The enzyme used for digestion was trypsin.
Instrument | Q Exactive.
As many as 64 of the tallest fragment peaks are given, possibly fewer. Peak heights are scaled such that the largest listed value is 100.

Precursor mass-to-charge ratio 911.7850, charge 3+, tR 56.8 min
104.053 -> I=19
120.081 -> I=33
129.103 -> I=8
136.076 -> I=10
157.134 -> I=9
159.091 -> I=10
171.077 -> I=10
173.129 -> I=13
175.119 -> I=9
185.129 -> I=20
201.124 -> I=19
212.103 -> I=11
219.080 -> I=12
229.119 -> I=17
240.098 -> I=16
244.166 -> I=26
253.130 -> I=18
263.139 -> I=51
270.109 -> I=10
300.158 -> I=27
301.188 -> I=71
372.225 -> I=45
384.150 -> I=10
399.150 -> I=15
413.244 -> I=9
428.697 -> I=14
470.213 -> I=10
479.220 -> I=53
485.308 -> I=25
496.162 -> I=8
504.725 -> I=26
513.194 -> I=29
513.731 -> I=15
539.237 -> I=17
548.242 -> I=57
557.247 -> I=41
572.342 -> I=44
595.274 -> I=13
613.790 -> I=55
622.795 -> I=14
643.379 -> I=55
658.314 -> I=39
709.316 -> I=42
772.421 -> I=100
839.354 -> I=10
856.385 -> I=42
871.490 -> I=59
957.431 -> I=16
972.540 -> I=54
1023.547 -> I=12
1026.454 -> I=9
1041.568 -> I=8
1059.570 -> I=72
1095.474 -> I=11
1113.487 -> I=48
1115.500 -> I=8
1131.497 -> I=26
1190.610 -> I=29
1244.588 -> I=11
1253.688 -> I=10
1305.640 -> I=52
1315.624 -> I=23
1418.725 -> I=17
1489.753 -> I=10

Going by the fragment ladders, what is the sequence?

Precursor m/z 911.7850 at 3+ works out to 2732.333 Da neutral mass.

y series from the C-terminal end, starting value H2O + H+ (19.018):
y2 244.166: +225.148 = a gap that fits K + P (order open)
y3 301.188: +57.022 = G
y4 372.225: +71.037 = A
y5 485.308: +113.083 = L/I
y6 572.342: +87.034 = S
y7 643.379: +71.037 = A
y8 772.421: +129.042 = E
y9 871.490: +99.069 = V
y10 972.540: +101.050 = T
y11 1059.570: +87.030 = S
y12 1190.610: +131.040 = M
y13 1305.640: +115.030 = D
y14 1418.725: +113.085 = L/I
y15 1489.753: +71.028 = A
The whole peptide (MH+) lies 1243.59 above the last y ion, matching an unassigned stretch

b series, N-terminal residue first, counted from a proton (1.007):
b2 212.103: +211.096 = a gap that fits N + P (order open)
b4 384.150: +172.047 = a gap that fits D + G (order open)
b5 513.194: +129.044 = E
b7 709.316: +196.122 = a gap that fits P + V (order open)
b8 856.385: +147.069 = F
b9 957.431: +101.046 = T
b? 1131.497: +174.066 = a gap consistent with C(+71.04), or S + S
b? 1244.588: +113.091 = L/I
b? 1315.624: +71.036 = A

The steps fix [gap 211.096][gap 172.047]E[gap 196.122]FT[gap 174.066]LALDMSTVEASLAG[gap 225.148], where a mass stands for residues that they leave open. L is written for L/I.

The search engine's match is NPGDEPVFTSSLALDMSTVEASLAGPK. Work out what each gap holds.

- NP: calculated 211.096, observed 211.096
- GD: calculated 172.048, observed 172.047
- PV: calculated 196.121, observed 196.122
- SS: calculated 174.064, observed 174.066
- PK: calculated 225.148, observed 225.148
Calculated mass 2732.321 Da; observed 2732.333 Da.

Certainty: fairly confident, 90%
Competing matches: PNGDEPVFTSSLALDMSTVEASLAGPK [doubtful, 10%]
Peak labels for the leading candidate: [(772.42, "y8+"), (1059.57, "y11+"), (301.19, "y3+"), (871.49, "y9+"), (643.38, "y7+"), (972.54, "y10+"), (1305.64, "y13+"), (1113.49, "b11-H2O+"), (372.23, "y4+"), (572.34, "y6+"), (856.39, "b8+"), (709.32, "b7+"), (120.08, "immonium F"), (513.19, "b5+"), (1190.61, "y12+"), (300.16, "int ALD"), (244.17, "y2+"), (1131.50, "b11+"), (485.31, "y5+"), (1315.62, "b13+"), (185.13, "int LA"), (201.12, "int SL"), (104.05, "immonium M"), (229.12, "int LD"), (1418.73, "y14+"), (957.43, "b9+"), (399.15, "int PGDE"), (595.27, "int PGDEPV"), (173.13, "int SL-CO"), (219.08, "int MS"), (212.10, "b2+"), (1244.59, "b12+"), (270.11, "int PGD"), (384.15, "b4+"), (1489.75, "y15+"), (839.35, "b8-NH3+"), (157.13, "int LA-CO"), (1026.45, "b10-H2O+"), (129.10, "y1-H2O+"), (1041.57, "y11-H2O+")]